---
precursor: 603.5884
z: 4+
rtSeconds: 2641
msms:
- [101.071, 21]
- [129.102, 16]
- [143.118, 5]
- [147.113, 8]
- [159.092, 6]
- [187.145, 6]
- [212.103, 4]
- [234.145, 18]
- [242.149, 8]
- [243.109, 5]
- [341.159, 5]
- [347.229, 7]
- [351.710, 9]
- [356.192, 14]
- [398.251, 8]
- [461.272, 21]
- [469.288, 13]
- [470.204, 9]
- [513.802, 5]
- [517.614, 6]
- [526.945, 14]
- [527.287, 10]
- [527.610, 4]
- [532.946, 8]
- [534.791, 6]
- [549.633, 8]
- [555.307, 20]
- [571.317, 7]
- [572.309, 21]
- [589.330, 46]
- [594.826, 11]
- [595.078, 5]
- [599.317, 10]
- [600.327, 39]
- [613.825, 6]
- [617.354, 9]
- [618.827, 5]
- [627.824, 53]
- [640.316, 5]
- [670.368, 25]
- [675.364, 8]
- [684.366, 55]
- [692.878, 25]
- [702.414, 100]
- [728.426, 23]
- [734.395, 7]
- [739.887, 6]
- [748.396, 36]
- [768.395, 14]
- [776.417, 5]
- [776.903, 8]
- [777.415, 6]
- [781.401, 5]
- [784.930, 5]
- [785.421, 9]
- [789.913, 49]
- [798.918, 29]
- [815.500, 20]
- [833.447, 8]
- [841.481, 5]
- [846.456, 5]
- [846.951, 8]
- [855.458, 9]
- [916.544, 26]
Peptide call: RQLAMKPGWEGLQTLLQNISK [0.99]
Molecular formula: C107H179N31O30S | Theoretical neutral mass: 2410.3155 Da | Explained intensity: 78% | Backbone bonds with an ion: 16 of 20 | Organism: Akkermansia muciniphila | Order not fixed by the main ion series: R1-L3, P7-W9
Identified fragments: y1 at 147.113; y2 at 234.145; y3 at 347.229; y4 at 461.272; y5 at 589.330; y6 at 702.414; y6^2 at 351.710; y7 at 815.500; y8 at 916.544; b3 at 398.251; b4 at 469.288; b5 at 600.327; b6 at 728.426; b9^2 at 534.791; b10^2 at 599.317; b11^2 at 627.824; b12^2 at 684.366; b13^2 at 748.396; b14^2 at 798.918; b14^3 at 532.946; b15^2 at 855.458; y1-H2O at 129.102; y5-H2O at 571.317; y5-NH3 at 572.309; y9-H2O^2 at 513.802; y14-H2O^2 at 784.930; y14-NH3^2 at 785.421; y15-H2O^2 at 833.447; b12-H2O^2 at 675.364; b13-NH3^2 at 739.887; b14-H2O^2 at 789.913; b15-H2O^2 at 846.456; b15-NH3^2 at 846.951; internal-QL at 242.149; internal-QN at 243.109; internal-PGW at 341.159; internal-LQN at 356.192; internal-PGWE at 470.204; imm(Q) at 101.071; imm(W) at 159.092

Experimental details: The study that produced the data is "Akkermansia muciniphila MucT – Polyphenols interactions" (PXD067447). The sample is from Akkermansia muciniphila ATCC BAA-835. Peptides were produced with trypsin as the protease. MS/MS on Orbitrap Exploris 480, fragmentation by HCD.